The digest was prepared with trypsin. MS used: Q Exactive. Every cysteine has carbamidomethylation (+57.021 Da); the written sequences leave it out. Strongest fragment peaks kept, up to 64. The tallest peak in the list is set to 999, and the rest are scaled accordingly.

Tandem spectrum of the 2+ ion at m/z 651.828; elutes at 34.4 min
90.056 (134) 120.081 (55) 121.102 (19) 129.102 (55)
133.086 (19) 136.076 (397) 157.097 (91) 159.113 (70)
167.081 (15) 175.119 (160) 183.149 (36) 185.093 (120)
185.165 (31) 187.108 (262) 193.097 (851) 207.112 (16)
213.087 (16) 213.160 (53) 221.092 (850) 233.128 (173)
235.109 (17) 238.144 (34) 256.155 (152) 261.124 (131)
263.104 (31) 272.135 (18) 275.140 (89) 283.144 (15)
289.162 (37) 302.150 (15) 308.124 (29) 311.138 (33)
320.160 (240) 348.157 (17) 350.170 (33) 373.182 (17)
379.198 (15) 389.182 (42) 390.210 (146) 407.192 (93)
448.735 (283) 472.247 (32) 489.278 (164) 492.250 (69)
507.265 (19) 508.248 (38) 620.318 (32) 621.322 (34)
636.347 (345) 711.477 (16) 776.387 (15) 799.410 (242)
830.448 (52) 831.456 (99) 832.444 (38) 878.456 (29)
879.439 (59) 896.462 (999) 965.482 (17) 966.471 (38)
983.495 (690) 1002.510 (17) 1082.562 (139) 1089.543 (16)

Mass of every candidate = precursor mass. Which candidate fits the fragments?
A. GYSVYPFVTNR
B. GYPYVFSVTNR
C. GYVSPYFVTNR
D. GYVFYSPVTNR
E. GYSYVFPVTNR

C fits best. Totals of matched b and y ions: 11 for A, 6 for B, 14 for C, 9 for D and 7 for E.

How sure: confident, 99%
Fragment assignments: 120.081 [F immonium], 136.076 [Y immonium], 157.097 [internal-SP-CO], 159.113 [internal-VS-CO], 167.081 [internal-SP-H2O], 175.119 [y(1)], 185.093 [internal-SP], 187.108 [internal-VS], 193.097 [a(2)], 221.092 [b(2)], 233.128 [internal-PY-CO], 261.124 [internal-PY], 272.135 [y(2)-NH3], 283.144 [internal-YF-CO], 289.162 [y(2)], 302.150 [b(3)-H2O], 311.138 [internal-YF], 320.160 [b(3)], 348.157 [internal-SPY], 350.170 [internal-YVS], 373.182 [y(3)-NH3], 379.198 [a(4)], 389.182 [b(4)-H2O], 390.210 [y(3)], 407.192 [b(4)], 448.735 [y(7)^2+], 472.247 [y(4)-NH3], 489.278 [y(4)], 492.250 [y(8)^2+], 636.347 [y(5)], 799.410 [y(6)], 878.456 [y(7)-H2O], 879.439 [y(7)-NH3], 896.462 [y(7)], 965.482 [y(8)-H2O], 966.471 [y(8)-NH3], 983.495 [y(8)], 1082.562 [y(9)]